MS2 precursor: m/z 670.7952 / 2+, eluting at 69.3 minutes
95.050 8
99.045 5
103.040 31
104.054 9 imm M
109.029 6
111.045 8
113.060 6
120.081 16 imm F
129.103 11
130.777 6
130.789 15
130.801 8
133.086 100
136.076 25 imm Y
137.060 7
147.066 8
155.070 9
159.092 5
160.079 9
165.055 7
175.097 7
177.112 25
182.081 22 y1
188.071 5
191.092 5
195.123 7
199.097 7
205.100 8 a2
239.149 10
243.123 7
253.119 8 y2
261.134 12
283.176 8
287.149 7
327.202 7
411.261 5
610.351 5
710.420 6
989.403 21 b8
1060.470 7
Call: MTDEIFHDVAY
How sure: 0.90
PTMs: none | Error: +0.3 ppm | Order not shown by the fragments: M1-D8

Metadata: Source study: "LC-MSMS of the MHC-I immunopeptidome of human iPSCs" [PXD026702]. The biological material was derived from Homo sapiens. The study profiles MHC class I-presented peptides of human induced pluripotent stem cells to find pluripotency-associated peptides that could serve as shared tumor-specific antigens. Three iPSC lines were analysed either untreated or after interferon gamma treatment to raise MHC-I levels, each in two technical injections. The sample: strain: Fibro-iPSC; material: cells; treatment: interferon gamma; dose: 40 ng/mL; time: 72 hours; extract: MHC class I immunoprecipitation (W6/32). The analysis was done without digesting the sample with a protease. Acquired on Q Exactive HF.